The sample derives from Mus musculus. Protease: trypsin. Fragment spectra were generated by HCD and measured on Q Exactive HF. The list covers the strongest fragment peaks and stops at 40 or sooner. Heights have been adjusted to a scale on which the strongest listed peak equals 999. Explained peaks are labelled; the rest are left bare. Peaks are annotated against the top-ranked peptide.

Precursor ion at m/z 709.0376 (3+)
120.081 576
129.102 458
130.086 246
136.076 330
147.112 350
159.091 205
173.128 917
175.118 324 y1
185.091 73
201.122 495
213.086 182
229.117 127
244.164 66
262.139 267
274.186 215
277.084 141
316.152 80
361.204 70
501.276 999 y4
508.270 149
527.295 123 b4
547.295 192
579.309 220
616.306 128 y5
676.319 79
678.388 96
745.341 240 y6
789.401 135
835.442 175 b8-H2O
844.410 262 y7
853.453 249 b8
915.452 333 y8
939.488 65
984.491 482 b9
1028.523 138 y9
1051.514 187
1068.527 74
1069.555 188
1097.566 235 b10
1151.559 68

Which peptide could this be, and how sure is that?
  REQIPAGTMLLAVEDPQTR 99%

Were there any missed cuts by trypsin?
The number of missed sites is 1: after R1.

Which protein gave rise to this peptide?
L-fucose kinase (Fcsk, Q7TMC8), residues 35 to 53.

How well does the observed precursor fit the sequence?
The calculated value is m/z 709.0405, and the resulting error is -4.1 ppm.

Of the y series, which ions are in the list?
y1, y4, y5, y6, y7, y8 and y9.